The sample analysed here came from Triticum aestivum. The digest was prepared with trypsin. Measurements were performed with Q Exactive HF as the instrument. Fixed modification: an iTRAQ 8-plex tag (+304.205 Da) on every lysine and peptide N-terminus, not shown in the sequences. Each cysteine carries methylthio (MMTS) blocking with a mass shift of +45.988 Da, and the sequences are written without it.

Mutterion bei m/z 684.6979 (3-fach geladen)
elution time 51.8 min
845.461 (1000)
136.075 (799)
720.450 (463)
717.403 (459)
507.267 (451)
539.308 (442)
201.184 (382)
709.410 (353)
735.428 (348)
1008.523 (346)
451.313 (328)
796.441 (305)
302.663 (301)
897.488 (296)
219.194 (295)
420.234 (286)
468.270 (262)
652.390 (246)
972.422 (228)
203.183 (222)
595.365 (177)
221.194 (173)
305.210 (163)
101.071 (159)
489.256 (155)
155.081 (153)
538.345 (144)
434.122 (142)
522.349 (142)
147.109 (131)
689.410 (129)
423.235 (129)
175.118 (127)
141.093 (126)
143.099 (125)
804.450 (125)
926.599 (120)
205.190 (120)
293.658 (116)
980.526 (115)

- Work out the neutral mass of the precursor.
  2051.072 Da. Working: subtract the proton mass 1.00728 from the m/z, then multiply by 3.

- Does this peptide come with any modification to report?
  No modification to report.

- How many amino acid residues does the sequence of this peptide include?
  The peptide is 14 residues long.

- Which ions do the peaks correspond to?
  101.071 is imm. Q; 136.075 is imm. Y; 305.210 is cleaved tag; 420.234 is b(1); 451.313 is y(1); 489.256 is b(2)-18; 507.267 is b(2); 538.345 is y(2); 595.365 is y(3); 652.390 is y(4); 689.410 is a(4); 709.410 is y(5); 717.403 is b(4); 796.441 is y(6); 845.461 is b(5); 897.488 is y(7); 980.526 is a(6); 1008.523 is b(6)

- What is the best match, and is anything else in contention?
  {"DSPIQYFTSGGGSK": "99%"}

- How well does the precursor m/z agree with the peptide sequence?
  The m/z should be 684.7001 in theory, so the error is -3.2 ppm.

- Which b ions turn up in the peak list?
  b1, b2, b4, b5 and b6.

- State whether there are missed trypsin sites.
  No site was missed.

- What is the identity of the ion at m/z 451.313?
  The ion y(1) gives the peak at m/z 451.313; it corresponds to the last residue (K), charge 1+.